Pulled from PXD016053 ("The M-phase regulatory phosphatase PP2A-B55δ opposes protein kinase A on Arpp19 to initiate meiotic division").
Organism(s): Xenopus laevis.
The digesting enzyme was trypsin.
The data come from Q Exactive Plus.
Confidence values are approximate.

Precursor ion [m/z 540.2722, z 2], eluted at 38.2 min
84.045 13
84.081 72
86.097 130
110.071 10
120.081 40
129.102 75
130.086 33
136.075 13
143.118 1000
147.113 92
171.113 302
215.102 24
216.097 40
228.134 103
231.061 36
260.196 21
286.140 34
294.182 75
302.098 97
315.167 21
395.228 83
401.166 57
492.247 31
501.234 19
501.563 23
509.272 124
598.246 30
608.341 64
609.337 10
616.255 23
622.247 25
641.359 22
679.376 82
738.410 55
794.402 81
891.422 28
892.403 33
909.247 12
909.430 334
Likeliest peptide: AVDDAVNTFK
Conf.: high
Formula: C47H74N12O17
Precursor error: +0.3 ppm
Intensity explained: 85%
Neutral mass: 1078.530 Da
Order not fixed by the main ion series: A1-V2
Annotated peaks:
imm K-NH3	84.08
imm F	120.08
y1-H2O	129.10
y1-NH3	130.09
a2	143.12
y1	147.11
b2	171.11
internal VD	215.10
internal NT	216.10
internal DD	231.06
b3	286.14
y2	294.18
internal DDA	302.10
internal VNT	315.17
y3	395.23
b4	401.17
y4-NH3	492.25
y4	509.27
y5	608.34
y6	679.38
y7	794.40
y8-H2O	891.42
y8-NH3	892.40
y8	909.43